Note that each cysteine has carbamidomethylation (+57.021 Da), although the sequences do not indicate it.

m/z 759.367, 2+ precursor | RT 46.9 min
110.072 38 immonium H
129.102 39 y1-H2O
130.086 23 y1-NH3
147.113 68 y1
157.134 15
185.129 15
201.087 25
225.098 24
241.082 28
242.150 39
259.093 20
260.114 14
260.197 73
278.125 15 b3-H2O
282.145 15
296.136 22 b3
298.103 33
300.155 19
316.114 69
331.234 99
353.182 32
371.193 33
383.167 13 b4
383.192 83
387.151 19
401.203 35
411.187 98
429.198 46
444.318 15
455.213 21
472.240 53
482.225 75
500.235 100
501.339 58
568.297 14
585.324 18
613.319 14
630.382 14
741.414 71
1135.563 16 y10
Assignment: ASHSPFEENVATTK
Confidence: uncertain, 60%
Neutral mass: 1516.719 Da

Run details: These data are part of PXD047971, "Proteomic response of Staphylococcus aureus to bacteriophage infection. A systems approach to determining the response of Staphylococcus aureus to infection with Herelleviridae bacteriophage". The sample was prepared from Staphylococcus aureus. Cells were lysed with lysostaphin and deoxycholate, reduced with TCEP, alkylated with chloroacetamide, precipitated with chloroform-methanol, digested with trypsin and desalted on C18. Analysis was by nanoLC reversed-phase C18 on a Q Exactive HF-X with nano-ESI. The sample: strain: SA191REV (sequence type 239); material: cells; medium: LB. The protein sample was treated with trypsin for digestion.